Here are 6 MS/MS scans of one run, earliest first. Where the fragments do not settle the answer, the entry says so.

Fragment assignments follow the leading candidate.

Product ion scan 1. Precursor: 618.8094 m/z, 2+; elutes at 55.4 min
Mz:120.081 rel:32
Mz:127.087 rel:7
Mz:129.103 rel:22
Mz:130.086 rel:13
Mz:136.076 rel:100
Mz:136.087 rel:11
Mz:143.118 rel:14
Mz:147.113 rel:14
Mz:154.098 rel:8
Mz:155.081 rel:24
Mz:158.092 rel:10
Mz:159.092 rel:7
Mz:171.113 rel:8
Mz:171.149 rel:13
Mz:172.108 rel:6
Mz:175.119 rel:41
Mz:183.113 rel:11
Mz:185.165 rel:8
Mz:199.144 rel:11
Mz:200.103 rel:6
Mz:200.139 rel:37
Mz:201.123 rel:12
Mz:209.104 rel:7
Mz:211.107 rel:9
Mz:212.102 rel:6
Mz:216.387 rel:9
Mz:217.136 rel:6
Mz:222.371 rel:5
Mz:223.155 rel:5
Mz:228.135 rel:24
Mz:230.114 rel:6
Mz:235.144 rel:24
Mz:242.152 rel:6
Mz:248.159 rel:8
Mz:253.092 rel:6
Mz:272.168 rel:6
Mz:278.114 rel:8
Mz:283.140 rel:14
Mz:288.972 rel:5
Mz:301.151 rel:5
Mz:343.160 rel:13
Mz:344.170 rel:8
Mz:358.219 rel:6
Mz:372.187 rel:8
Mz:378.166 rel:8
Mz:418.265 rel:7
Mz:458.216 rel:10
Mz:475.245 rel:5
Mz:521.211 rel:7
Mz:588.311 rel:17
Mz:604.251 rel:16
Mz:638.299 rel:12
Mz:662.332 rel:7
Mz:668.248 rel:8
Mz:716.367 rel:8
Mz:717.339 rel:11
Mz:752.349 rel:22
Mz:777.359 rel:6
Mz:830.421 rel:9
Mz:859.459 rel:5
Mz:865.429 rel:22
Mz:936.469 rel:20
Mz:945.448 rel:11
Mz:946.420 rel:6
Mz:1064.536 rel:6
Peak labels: imm(Y) 136.076, y1 175.119, b2-H2O 155.081, y5 752.349, y6 865.429, y7 936.469, b3-H2O 283.140, y4 638.299, y1-NH3 158.092, y3-NH3 458.216, b4 372.187, y2-NH3 344.170, imm(W) 159.092, y8 1064.536, y3 475.245, b3 301.151
Putative peptide: ATQALNYNWR
Probability correct: 99%

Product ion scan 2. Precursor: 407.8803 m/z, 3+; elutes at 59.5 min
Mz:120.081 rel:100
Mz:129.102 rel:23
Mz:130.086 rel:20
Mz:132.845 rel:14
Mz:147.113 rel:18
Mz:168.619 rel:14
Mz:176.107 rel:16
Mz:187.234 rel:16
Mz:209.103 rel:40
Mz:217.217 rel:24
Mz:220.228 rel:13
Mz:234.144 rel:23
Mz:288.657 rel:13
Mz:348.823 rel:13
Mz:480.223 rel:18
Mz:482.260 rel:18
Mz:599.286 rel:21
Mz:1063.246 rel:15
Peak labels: imm(F) 120.081, b2 209.103, y1-H2O 129.102, y2 234.144, y1-NH3 130.086, y1 147.113, b5 480.223, y4 482.260
Putative peptide: AHVGDFIFTSK
Probability correct: 99%

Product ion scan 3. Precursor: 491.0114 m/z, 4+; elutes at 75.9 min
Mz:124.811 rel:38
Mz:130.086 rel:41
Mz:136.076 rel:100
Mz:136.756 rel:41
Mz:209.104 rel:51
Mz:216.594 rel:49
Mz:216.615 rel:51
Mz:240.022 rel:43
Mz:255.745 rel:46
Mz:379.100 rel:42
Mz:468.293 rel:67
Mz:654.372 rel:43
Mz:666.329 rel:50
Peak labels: y4 468.293, y5 654.372, y1-NH3 130.086
Putative peptide: ITVHAGEAAGAESIWHAIK
Probability correct: 60%

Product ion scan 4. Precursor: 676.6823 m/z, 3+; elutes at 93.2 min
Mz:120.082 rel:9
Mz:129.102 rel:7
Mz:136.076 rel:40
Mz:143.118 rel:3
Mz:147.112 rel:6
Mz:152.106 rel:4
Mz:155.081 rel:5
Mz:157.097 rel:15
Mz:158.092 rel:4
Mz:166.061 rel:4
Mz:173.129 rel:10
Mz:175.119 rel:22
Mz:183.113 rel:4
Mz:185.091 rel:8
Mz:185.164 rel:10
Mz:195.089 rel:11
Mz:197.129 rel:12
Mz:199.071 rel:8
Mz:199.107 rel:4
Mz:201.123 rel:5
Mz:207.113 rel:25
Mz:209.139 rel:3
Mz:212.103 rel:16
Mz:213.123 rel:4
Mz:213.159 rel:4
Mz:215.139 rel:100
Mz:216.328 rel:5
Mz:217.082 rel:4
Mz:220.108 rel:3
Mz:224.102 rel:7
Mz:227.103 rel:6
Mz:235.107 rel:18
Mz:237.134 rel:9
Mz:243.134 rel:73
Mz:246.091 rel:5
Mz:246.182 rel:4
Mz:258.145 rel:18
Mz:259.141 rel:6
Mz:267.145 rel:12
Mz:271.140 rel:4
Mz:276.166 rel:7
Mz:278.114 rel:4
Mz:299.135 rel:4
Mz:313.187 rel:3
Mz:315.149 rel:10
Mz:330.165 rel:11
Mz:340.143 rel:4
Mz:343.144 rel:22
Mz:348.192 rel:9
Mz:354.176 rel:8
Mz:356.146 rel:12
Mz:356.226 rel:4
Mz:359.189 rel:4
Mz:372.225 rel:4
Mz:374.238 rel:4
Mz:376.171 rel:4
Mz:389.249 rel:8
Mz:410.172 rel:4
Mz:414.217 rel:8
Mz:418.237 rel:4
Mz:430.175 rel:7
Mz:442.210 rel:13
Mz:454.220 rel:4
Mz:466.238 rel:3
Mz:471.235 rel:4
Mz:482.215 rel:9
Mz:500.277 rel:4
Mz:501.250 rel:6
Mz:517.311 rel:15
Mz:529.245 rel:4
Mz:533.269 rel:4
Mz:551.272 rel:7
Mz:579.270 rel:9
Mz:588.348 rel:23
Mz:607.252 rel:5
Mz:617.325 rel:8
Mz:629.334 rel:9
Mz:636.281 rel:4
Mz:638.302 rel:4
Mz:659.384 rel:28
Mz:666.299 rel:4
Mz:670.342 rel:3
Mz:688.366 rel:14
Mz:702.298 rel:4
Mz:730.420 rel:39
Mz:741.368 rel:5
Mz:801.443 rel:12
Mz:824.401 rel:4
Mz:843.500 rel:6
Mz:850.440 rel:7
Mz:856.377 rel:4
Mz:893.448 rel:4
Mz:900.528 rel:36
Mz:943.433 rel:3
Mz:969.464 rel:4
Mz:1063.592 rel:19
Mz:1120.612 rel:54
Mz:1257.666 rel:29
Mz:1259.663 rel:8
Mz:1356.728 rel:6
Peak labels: a2 215.139, b2 243.134, y11 1120.612, imm(Y) 136.076, y7 730.420, y9 900.528, y12 1257.666, y6 659.384, y5 588.348, y1 175.119, PGGM internal 343.144, y10 1063.592, PGG internal 212.103, SP-CO internal 157.097, y4 517.311, PGGMV internal 442.210, b3 330.165, HG internal 195.089, y12++ 629.334, PGGMVH internal 579.270, VH internal 237.134, y3 389.249, ES-H2O internal 199.071, SP internal 185.091, y2 276.166, y13 1356.728, y2-NH3 259.141, y8 843.500, PG internal 155.081, GGM internal 246.091, AAQ internal 271.140, y4-NH3 500.277, y3-NH3 372.225, y18++ 893.448, ES internal 217.082, SPGG internal 299.135, y1-NH3 158.092, GYG internal 278.114, b5-H2O 466.238, AQL internal 313.187, VH-CO internal 209.139
Putative peptide: LESPGGMVHGYGLAAAQLTR
Probability correct: 99%
Likely co-fragmented peptide: AYIVSQGHLIAHGSPEEILANEQVK (4+, m/z 676.61): y1 147.112, b2 235.107, y2 246.182, b3 348.192, y3 374.238, y5 617.325, y6 688.366, y7 801.443

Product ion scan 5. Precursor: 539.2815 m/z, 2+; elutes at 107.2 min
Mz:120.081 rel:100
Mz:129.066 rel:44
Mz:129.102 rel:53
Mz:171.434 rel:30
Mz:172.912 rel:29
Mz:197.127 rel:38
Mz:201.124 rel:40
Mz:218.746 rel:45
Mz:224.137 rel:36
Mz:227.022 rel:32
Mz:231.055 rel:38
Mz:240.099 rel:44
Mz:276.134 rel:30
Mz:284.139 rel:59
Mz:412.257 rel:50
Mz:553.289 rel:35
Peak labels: imm(F) 120.081, y1-H2O 129.102, b2-H2O 224.137, y4 553.289
Putative peptide: QLPWMQFK
Probability correct: 60%

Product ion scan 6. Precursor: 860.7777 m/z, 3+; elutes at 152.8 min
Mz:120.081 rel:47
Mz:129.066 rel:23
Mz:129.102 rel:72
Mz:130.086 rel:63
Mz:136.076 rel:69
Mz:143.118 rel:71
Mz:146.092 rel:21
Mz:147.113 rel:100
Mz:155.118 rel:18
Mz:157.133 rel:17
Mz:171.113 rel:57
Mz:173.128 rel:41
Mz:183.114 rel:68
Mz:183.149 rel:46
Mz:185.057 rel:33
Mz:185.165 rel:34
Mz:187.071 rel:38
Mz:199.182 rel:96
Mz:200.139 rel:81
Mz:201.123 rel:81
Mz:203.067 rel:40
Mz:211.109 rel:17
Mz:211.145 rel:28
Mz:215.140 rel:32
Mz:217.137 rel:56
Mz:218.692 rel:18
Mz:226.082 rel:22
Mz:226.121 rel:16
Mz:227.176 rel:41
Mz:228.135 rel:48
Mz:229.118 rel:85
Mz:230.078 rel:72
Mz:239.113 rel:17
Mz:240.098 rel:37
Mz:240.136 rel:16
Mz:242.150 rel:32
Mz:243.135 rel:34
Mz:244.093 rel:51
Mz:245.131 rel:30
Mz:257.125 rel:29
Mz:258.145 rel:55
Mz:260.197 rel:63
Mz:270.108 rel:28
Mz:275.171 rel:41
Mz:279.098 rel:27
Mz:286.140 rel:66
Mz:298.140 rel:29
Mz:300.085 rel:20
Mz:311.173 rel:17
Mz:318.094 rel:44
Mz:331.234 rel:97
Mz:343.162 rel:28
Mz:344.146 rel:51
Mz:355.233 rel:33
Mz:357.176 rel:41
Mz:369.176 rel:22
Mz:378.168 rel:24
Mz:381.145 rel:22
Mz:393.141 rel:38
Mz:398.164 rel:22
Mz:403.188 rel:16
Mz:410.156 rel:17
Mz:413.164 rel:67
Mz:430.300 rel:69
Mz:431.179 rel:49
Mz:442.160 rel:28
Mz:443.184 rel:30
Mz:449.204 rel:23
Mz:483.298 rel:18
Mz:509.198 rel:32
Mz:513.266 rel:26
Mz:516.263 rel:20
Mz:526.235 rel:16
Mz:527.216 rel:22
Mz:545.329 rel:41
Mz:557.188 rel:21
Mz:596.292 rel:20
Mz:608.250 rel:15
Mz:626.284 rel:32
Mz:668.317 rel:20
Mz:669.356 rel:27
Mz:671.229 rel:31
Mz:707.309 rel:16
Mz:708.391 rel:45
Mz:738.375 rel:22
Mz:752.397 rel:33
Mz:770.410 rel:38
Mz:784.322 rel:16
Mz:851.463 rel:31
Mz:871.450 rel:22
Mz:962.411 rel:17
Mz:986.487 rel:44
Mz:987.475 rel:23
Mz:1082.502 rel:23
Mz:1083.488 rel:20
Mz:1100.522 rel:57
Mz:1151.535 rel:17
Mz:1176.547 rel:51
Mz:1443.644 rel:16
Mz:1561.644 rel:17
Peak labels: y1 147.113, y3 331.234, a2 199.182, y1-H2O 129.102, y4 430.300, imm(Y) 136.076, GID internal 286.140, y1-NH3 130.086, y2 260.197, y9 1100.522, y6 708.391, y8 986.487, y5 545.329, b2 227.176, NDY internal 393.141, b7 770.410, b7-H2O 752.397, b3 355.233, b8-H2O 851.463, DYY internal 442.160, IDN internal 343.162, b6 669.356, YDV internal 378.168, y9-H2O 1082.502, YDVA internal 449.204, y7 871.450, DYYD internal 557.188, y9-NH3 1083.488, b4 483.298
Putative peptide: LIQQGETVVGIDNLNDYYDVALK
Probability correct: 99%

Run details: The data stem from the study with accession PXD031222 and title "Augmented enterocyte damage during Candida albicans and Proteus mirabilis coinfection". Species in the dataset: Candida albicans and Proteus mirabilis HI4320. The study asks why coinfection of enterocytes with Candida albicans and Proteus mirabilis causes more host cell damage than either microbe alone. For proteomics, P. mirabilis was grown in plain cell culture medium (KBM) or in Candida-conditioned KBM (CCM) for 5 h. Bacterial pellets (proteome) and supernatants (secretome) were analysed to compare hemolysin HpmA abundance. Cleaved with trypsin. For these measurements the instrument was Q Exactive HF.